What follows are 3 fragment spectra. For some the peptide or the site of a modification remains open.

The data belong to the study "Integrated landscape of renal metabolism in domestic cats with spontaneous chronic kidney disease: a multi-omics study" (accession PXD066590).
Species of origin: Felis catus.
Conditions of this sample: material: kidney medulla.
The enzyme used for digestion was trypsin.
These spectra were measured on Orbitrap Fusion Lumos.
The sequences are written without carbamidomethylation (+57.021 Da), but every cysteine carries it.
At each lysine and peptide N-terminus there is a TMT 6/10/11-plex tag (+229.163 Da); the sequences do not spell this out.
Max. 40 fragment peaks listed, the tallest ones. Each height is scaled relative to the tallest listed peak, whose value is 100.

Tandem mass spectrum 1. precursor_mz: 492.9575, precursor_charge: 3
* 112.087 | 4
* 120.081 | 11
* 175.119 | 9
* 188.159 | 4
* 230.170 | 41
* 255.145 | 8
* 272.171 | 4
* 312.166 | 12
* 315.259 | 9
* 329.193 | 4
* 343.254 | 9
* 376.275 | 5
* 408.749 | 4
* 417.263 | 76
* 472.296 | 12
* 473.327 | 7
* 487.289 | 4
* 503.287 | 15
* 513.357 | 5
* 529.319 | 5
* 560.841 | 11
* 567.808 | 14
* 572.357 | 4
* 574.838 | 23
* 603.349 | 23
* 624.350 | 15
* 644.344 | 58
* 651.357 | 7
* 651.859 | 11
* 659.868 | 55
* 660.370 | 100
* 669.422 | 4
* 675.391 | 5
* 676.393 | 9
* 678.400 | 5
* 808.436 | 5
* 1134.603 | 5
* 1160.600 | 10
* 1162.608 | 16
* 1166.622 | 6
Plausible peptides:
1. IEGDFKGPR (99%)
Peak identities:
* 112.09 = R-NH3 immonium
* 120.08 = F immonium
* 175.12 = y1
* 230.17 = intact tag
* 255.15 = y2-NH3
* 272.17 = y2
* 312.17 = y3-NH3
* 315.26 = a1
* 329.19 = y3
* 343.25 = b1
* 408.75 = y5-NH3++
* 417.26 = y5++
* 472.30 = b2
* 503.29 = y7++
* 529.32 = b3
* 567.81 = y8++
* 574.84 = b6++
* 603.35 = b7++
* 644.34 = b4
* 669.42 = y4-NH3
* 1134.60 = y8

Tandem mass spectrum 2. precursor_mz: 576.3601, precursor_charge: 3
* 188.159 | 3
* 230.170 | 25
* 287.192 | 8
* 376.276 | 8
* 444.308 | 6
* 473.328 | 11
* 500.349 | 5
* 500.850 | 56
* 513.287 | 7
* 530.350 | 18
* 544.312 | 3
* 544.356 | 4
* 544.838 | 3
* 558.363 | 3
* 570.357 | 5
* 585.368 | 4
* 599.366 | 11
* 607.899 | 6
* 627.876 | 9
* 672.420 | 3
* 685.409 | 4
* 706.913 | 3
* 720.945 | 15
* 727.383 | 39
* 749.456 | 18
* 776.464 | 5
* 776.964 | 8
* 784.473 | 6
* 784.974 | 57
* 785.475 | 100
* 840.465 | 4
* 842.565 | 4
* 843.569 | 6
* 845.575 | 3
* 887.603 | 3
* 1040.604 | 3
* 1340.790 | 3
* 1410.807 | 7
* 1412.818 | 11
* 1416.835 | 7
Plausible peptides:
1. GPEVDIKGPK (50%)
2. GPEVDLKGPK (50%)
Peak identities, taking the likeliest candidate:
* 230.17 = intact tag
* 287.19 = b1
* 376.28 = y1
* 444.31 = y4++
* 473.33 = y2
* 500.85 = y5++
* 513.29 = b3
* 530.35 = y3
* 558.36 = y6++
* 570.36 = p-H2O+++
* 599.37 = b7++
* 607.90 = y7++
* 627.88 = b8++
* 672.42 = y8++
* 720.95 = y9++
* 727.38 = b5
* 840.47 = b6
* 887.60 = y4

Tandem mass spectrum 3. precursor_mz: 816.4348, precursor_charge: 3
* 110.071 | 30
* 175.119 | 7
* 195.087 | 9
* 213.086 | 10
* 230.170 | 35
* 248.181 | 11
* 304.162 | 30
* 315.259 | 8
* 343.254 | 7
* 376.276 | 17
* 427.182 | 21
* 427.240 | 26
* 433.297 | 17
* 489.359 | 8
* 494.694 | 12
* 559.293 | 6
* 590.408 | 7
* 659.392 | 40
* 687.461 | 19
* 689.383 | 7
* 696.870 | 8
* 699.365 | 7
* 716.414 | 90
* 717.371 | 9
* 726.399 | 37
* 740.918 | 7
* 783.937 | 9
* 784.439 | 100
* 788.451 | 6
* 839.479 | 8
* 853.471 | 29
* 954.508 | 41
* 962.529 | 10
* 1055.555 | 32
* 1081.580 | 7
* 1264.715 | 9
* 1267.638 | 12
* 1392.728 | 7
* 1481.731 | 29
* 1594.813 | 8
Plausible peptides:
1. GPNLDIDTPDVDIHGPEGK (99%)
Peak identities:
* 110.07 = H immonium
* 195.09 = HG internal
* 213.09 = PD internal
* 230.17 = intact tag
* 376.28 = y1
* 427.18 = PDVD internal
* 427.24 = y6++
* 433.30 = y2
* 659.39 = y4
* 696.87 = y11++
* 716.41 = y5
* 726.40 = b5
* 839.48 = b6
* 853.47 = y6
* 954.51 = b7
* 1055.56 = b8
* 1081.58 = y8
* 1267.64 = b10
* 1392.73 = y11
* 1481.73 = b12
* 1594.81 = b13